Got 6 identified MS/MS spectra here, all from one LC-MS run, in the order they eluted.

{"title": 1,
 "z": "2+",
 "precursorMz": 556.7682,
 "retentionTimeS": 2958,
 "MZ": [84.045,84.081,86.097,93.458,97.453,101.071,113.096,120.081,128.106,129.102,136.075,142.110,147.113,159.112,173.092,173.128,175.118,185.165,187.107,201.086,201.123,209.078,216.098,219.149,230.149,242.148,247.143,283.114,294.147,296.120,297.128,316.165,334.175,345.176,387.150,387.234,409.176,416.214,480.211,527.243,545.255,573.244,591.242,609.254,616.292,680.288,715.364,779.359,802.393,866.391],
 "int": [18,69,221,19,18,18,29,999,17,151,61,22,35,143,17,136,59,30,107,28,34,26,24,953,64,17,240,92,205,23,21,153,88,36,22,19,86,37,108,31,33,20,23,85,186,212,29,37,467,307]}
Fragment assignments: 84.05 Imm-E-H2O, 84.08 Imm-K-NH3, 120.08 Imm-F, 129.10 y1-H2O, 147.11 y1, 159.11 internal VS-CO, 173.09 internal AE-CO, 187.11 internal VS, 201.09 internal AE, 219.15 a2, 230.15 y2-CH4SO, 247.14 b2, 294.15 y2, 316.17 b3-H2O, 334.18 b3, 345.18 y3-CH4SO, 387.15 internal AEAD, 409.18 y3, 416.21 y4-CH4SO, 480.21 y4, 545.26 y5-CH4SO, 591.24 y5-H2O, 609.25 y5, 616.29 y6-CH4SO, 680.29 y6, 715.36 y7-CH4SO, 779.36 y7, 802.39 y8-CH4SO, 866.39 y8
Putative peptide: FVSVAEADM[+15.9949]K
Confidence in the match: high, 99%
Also possible: nothing close
Backbone bonds with an ion: 8 of 9
Precursor neutral mass: 1111.522 Da

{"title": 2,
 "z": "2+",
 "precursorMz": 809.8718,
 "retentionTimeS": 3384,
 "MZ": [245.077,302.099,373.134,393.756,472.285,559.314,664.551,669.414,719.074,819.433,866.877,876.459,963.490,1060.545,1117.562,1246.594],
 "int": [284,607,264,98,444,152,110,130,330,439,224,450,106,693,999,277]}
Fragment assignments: 245.08 b2, 302.10 b3, 373.13 b4, 472.29 y4, 559.31 y5, 819.43 y7, 876.46 y8, 963.49 y9, 1060.55 y10, 1117.56 y11, 1246.59 y12
Putative peptide: DEGAEGPSGPYSPTVR
Confidence in the match: high, 99%
Also possible: nothing close
Backbone bonds with an ion: 10 of 15
Precursor neutral mass: 1617.729 Da

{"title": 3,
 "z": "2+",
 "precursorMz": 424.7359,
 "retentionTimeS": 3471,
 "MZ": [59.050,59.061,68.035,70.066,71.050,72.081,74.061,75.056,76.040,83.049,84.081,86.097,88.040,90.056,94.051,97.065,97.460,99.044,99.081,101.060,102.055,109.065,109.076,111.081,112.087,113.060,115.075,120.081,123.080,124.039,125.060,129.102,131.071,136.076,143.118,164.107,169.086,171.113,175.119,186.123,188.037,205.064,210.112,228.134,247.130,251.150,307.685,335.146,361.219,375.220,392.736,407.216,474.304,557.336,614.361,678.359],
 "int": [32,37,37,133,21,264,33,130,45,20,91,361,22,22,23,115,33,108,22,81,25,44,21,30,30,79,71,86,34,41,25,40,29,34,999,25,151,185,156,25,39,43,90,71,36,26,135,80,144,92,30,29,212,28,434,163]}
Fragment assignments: 72.08 Imm-V, 86.10 Imm-L/I, 112.09 Imm-R-NH3, 143.12 a2, 171.11 b2, 175.12 y1, 205.06 internal GM[+15.9949], 228.13 b3, 361.22 y3, 392.74 parent-CH4SO(2+), 474.30 y4, 614.36 y6-CH4SO, 678.36 y6
Putative peptide: GIGM[+15.9949]LSVR
Confidence in the match: fairly high, 95%
Also possible: nothing close
Backbone bonds with an ion: 5 of 7
Precursor neutral mass: 847.457 Da

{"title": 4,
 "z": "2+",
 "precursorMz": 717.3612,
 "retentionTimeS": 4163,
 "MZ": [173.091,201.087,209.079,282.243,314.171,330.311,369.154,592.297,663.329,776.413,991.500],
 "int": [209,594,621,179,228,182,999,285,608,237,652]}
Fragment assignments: 173.09 a2, 201.09 b2, 314.17 b3, 592.30 y6, 663.33 y7, 776.41 y8, 991.50 y10
Putative peptide: AELESQLASAASEK
Confidence in the match: fairly high, 90%
Also possible: nothing close
Backbone bonds with an ion: 6 of 13
Precursor neutral mass: 1432.708 Da

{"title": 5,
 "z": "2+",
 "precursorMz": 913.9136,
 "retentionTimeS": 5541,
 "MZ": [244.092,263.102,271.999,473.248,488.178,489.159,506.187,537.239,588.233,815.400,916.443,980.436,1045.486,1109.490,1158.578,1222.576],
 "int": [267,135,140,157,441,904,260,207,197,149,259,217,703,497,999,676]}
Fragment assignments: 244.09 b2, 263.10 internal DF, 473.25 y4-CH4SO, 488.18 b4-H2O, 489.16 b4-NH3, 506.19 b4, 537.24 y4, 588.23 b5-NH3, 815.40 y7-CH4SO, 916.44 y8-CH4SO, 980.44 y8, 1045.49 y9-CH4SO, 1109.49 y9, 1158.58 y10-CH4SO, 1222.58 y10
Putative peptide: QDFDVIETNLDNTM[+15.9949]R
Confidence in the match: fairly high, 90%
Also possible: nothing close
Backbone bonds with an ion: 6 of 14
Precursor neutral mass: 1825.813 Da

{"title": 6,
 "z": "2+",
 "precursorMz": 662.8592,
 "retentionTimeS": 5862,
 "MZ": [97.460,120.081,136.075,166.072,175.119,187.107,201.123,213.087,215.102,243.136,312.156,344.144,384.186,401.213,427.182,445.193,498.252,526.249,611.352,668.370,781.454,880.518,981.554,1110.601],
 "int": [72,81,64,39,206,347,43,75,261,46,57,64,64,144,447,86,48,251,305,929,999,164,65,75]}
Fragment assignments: 175.12 y1, 187.11 a2, 201.12 internal TV, 215.10 b2, 344.14 b3, 384.19 y3-NH3, 401.21 y3, 427.18 b4-H2O, 445.19 b4, 526.25 b5-H2O, 611.35 y5, 668.37 y6, 781.45 y7, 880.52 y8, 981.55 y9, 1110.60 y10
Putative peptide: DVETVLGPLPER
Confidence in the match: high, 99%
Also possible: nothing close
Backbone bonds with an ion: 8 of 11
Precursor neutral mass: 1323.704 Da

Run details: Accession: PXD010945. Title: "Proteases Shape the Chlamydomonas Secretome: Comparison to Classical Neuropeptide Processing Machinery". The biological source of the sample is Chlamydomonas reinhardtii. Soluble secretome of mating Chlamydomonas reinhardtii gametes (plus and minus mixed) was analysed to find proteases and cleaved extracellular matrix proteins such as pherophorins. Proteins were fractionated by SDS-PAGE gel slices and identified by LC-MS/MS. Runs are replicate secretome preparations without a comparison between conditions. Sample details: material: soluble secretome of mating gametes; extract: SDS-PAGE gel slice, tryptic digest. Protease for the digest: trypsin. Spectra from Orbitrap Fusion.